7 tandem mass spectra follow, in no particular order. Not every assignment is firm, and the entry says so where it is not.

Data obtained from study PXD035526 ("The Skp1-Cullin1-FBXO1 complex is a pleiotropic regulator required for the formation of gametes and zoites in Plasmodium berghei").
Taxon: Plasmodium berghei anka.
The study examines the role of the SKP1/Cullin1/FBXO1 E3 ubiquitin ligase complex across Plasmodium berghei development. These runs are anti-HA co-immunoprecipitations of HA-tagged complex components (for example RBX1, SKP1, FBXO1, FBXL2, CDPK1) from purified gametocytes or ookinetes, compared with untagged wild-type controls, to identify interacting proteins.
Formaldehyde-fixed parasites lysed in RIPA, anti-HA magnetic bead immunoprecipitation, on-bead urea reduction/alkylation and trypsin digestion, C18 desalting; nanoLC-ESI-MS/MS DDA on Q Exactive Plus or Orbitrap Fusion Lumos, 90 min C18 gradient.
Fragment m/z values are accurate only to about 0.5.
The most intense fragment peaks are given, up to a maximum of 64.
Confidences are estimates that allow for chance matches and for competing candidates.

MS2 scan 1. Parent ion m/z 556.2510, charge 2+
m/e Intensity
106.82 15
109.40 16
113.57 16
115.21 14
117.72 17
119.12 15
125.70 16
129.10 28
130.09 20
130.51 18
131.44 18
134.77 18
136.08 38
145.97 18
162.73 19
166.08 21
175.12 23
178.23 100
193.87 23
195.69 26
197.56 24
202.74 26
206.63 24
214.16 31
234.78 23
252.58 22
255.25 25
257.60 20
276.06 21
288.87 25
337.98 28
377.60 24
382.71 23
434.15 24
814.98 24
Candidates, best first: no peptide assigned

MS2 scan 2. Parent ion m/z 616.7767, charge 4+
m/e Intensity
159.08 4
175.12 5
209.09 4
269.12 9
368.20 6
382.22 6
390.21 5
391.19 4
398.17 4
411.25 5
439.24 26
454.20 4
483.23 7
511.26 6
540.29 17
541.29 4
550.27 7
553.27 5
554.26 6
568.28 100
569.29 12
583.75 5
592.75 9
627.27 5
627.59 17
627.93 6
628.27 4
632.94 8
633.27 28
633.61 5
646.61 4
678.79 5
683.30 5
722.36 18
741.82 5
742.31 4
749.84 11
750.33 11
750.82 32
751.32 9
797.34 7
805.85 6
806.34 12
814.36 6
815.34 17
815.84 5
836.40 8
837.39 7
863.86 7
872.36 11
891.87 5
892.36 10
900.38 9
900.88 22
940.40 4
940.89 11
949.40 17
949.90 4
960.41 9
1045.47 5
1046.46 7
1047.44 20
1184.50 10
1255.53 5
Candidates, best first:
1. HSIDN(deam)VQGIINHNGFS(ph)IFY(ph)K (prob. 0.85)
Mass error: +4.7 ppm
Interpreted peaks: 390.21: y2 | 269.12: y3²⁺ | 511.26: y7²⁺ | 750.33: y11²⁺ | 949.40: y15²⁺ | 568.28: b5 | 398.17: b7²⁺ | 722.36: b13²⁺ | 1255.53: y9-NH3 | 900.38: y15-H3PO4²⁺ | 815.34: b15-H2O²⁺ | 633.27: y4-NH3 or y15³⁺ | 592.75: prec-H3PO4⁴⁺ | 569.29: b5+i

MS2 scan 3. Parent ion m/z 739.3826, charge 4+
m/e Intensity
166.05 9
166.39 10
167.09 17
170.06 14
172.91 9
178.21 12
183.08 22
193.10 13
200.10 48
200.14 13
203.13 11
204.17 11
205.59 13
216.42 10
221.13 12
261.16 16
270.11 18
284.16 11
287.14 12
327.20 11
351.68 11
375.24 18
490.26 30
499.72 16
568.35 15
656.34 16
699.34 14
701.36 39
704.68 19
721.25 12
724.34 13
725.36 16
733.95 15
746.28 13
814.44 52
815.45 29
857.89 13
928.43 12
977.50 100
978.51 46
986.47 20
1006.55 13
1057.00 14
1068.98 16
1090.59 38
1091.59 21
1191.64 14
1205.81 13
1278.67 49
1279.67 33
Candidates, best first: unidentified

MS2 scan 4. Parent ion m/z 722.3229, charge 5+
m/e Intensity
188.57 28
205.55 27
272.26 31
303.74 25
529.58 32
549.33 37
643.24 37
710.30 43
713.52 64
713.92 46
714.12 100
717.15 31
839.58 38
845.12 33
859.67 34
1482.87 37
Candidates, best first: no confident match

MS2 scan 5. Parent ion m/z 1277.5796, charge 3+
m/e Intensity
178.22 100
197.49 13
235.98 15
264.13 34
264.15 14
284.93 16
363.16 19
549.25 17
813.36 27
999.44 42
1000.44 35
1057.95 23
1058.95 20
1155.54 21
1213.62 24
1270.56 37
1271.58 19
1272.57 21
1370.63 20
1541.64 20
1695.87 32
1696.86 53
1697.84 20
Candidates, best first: unassigned

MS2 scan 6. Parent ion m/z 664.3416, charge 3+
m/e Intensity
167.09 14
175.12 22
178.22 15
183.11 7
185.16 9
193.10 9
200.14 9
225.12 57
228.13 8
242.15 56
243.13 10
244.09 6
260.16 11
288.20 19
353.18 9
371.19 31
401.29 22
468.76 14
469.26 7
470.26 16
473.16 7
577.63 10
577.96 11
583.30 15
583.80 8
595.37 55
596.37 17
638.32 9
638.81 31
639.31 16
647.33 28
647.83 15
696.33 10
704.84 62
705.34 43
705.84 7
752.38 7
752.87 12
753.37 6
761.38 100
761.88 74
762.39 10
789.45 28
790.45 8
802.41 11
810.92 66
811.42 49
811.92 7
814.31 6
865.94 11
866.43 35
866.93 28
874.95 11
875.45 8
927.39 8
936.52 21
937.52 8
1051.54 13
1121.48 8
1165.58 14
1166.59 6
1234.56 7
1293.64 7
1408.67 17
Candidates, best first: no peptide assigned

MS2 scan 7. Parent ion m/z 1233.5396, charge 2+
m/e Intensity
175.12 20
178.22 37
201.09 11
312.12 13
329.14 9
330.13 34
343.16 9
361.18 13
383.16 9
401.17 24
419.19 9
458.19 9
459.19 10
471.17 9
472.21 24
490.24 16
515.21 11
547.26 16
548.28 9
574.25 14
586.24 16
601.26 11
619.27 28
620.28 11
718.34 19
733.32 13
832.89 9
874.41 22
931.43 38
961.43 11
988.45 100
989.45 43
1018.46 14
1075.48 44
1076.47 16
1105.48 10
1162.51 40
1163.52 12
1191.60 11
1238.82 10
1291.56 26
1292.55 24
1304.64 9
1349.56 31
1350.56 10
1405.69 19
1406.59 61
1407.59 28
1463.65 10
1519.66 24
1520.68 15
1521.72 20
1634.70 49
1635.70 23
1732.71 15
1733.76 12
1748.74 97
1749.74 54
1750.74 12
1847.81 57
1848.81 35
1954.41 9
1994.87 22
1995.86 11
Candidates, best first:
1. SETNTSN(deam)NNISKN(deam)EVDIYIT(ph)K (prob. 0.60)
2. SETNTSNN(deam)NISKN(deam)EVDIYIT(ph)K (prob. 0.20)
3. SETNTSNNN(deam)ISKN(deam)EVDIYIT(ph)K (prob. 0.10)
4. SETN(deam)TSNNNISKN(deam)EVDIYIT(ph)K (prob. 0.05)
Too few site-determining ions to place the modification firmly.
Interpreted peaks under the best match: 931.43: y7 | 1018.46: y17²⁺ | 1075.48: y18²⁺ | 620.28: b6 | 1291.56: b12 | 1406.59: b13 | 1634.70: b15 | 343.16: y3-H3PO4 | 586.24: y4-H2O | 619.27: y5-H3PO4 | 1405.69: y12-H3PO4 | 1519.66: y13-H3PO4 | 1748.74: y15-H3PO4 | 515.21: b5-H2O | 718.34: b7-NH3 | 1732.71: b16-NH3 | 1292.55: b12+i | 1407.59: b13+i | 1520.68: y13-H3PO4+i | 1635.70: b15+i | 1733.76: b16-NH3+i